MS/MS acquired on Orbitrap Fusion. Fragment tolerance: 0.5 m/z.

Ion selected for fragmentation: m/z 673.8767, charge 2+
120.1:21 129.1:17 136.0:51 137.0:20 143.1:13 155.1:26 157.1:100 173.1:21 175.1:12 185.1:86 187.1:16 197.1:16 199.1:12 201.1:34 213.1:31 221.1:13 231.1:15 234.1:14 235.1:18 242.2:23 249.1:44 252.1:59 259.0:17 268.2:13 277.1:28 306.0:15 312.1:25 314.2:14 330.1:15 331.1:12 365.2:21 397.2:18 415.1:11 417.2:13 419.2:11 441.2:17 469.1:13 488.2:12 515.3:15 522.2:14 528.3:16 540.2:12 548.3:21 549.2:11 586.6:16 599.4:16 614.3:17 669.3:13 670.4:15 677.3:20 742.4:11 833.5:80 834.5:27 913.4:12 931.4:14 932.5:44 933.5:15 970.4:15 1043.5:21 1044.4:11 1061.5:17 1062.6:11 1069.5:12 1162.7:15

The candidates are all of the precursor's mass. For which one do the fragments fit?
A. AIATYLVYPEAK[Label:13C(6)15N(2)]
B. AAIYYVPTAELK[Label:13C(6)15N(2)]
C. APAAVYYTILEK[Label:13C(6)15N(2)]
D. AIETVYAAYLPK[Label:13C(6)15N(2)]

Which one? D, AIETVYAAYLPK[Label:13C(6)15N(2)]. Matches among the b and y ions: 3 for A, 5 for B, 3 for C and 14 for D.

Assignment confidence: high, 99%
Explained peaks:
| m/z | ion |
|---|---|
| 136.0 | imm. Y |
| 155.1 | y(1) |
| 157.1 | a(2) |
| 185.1 | b(2) |
| 234.1 | y(2)-H2O |
| 235.1 | y(2)-NH3 |
| 252.1 | y(2) |
| 314.2 | b(3) |
| 365.2 | y(3) |
| 397.2 | b(4)-H2O |
| 415.1 | b(4) |
| 417.2 | y(7)^2+ |
| 528.3 | y(4) |
| 599.4 | y(5) |
| 670.4 | y(6) |
| 677.3 | b(6) |
| 833.5 | y(7) |
| 834.5 | y(7) isotope |
| 932.5 | y(8) |
| 933.5 | y(8) isotope |
| 1162.7 | y(10) |